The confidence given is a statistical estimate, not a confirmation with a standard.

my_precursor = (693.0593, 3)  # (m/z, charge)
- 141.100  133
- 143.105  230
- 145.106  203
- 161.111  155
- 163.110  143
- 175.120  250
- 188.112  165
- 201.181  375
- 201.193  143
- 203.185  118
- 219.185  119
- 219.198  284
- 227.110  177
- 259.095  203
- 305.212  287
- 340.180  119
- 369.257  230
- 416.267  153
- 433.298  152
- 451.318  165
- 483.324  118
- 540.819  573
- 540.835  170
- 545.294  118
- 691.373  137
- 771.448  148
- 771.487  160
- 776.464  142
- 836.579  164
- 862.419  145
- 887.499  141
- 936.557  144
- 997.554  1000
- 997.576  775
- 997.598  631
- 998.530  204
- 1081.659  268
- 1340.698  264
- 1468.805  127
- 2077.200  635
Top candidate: [iTRAQ8plex]-K[iTRAQ8plex]VEDPELLEQIR
Reliability: very high
Mods: an iTRAQ 8-plex tag on the N-terminus and an iTRAQ 8-plex tag on K1; Formula: C78[13C]14H157N23[15N]2O28; Bonds covered: 8 of 11; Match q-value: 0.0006
Annotated peaks: y1 175.120; y3 416.267; y4 545.294; y6 771.487; y8 997.576; y11 1340.698; b1++ 369.257; b2 836.579; b3++ 483.324; b4++ 540.835; tag ion 305.212

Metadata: Sample source (organism): Arachis hypogaea. The proteins underwent trypsin digestion. MS used: TripleTOF 5600.